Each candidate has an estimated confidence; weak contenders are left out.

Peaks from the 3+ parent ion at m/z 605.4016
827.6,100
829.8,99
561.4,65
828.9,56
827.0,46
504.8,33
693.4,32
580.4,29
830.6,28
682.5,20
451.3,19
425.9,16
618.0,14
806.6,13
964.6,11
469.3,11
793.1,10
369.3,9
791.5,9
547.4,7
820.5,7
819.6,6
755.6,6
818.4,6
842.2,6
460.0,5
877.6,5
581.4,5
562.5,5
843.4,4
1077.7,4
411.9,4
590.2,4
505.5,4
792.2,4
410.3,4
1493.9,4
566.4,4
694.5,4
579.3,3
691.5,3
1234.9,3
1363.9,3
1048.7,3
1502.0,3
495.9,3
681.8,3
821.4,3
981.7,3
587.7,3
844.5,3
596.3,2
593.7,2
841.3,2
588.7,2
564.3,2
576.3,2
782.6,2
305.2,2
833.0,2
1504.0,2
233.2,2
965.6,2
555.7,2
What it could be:
* [+304.2071]-K[+304.2071]ISAIIEK[+304.2071] | confident, 99%
PTMs: a TMTpro tag on the N-terminus, a TMTpro tag on K1 and a TMTpro tag on K8; Elemental formula: C65[13C]21H151N13[15N]6O21; Calculated monoisotopic mass: 1813.1859 Da; Mass error: -1.6 ppm; Intensity explained: 38%; Neutral mass: 1813.183 Da; Residues whose order the peaks leave open: none
Interpreted peaks:
369.3: b1(2+)
425.9: b2(2+)
451.3: y1
469.3: b3(2+)
495.9: b4-18(2+)
504.8: b4(2+)
561.4: b5(2+)
580.4: y2
581.4: y2+i
618.0: b6(2+)
682.5: b7(2+)
693.4: y3
694.5: y3+i
806.6: y4
877.6: y5
964.6: y6
965.6: y6+i
1077.7: y7
1234.9: b6
1363.9: b7

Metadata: The sample is from Homo sapiens. Recorded for this sample: strain: HEK293T; material: cell lysate, soluble fraction after heating; treatment: thermal gradient 42-62 °C (PISA); fraction: 3. Proteins were proteolysed with trypsin. Fragmentation by CID; spectra measured on Orbitrap Eclipse. Expect fragment mass errors of up to 0.5 m/z.